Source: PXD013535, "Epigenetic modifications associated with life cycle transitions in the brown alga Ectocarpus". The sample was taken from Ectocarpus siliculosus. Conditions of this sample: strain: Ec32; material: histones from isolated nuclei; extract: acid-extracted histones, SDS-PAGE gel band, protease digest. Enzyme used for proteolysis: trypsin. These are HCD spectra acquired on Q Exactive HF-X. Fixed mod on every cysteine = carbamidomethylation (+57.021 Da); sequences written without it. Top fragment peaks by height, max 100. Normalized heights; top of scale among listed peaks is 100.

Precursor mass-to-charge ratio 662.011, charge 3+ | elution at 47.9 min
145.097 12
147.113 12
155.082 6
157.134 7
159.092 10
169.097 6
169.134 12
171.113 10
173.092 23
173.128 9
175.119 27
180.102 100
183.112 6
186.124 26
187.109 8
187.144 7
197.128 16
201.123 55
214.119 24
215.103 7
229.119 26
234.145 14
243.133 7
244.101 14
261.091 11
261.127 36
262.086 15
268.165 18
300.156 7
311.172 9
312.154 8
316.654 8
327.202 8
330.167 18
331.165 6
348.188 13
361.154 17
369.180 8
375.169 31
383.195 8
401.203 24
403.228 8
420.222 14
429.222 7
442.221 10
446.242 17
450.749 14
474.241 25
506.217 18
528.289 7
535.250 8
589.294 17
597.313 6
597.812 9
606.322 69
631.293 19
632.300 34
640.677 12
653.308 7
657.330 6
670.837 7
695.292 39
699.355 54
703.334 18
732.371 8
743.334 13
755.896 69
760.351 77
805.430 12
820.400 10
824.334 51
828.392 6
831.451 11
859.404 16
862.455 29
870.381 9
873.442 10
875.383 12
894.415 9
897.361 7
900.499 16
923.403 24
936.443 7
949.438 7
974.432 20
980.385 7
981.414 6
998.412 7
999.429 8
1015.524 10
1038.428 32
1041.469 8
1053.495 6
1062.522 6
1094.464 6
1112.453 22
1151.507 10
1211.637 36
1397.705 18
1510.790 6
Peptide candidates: {"IM(ox)NVIGEPVDERGPINSK": 0.99}
Molecular formula: C84H142N24O29S
Calculated monoisotopic mass: 1983.0095 Da
Intensity explained: 35%
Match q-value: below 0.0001
Precursor neutral mass: 1983.011 Da
Residues the ladder does not order: I1-M2, G6-E7, P8-V9, E11-I15
Annotation:
  147.113 y1
  197.128 b2-CH4SO
  234.145 y2
  261.127 b2
  268.165 internal GPI
  300.156 internal IGE
  311.172 b3-CH4SO
  312.154 internal PVD
  327.202 internal NVI
  331.165 y3-NH3
  348.188 y3
  361.154 internal M(ox)NV
  375.169 b3
  383.195 internal GEPV
  446.242 a4
  450.749 y8++
  474.241 b4
  597.313 y11-H2O++
  597.812 y11-NH3++
  606.322 y11++
  640.677 precursor-CH4SO+++
  699.355 y13++
  755.896 y14++
  805.430 y15++
  862.455 y16++
  900.499 y8
  1015.524 y9
  1211.637 y11
  1397.705 y13
  1510.790 y14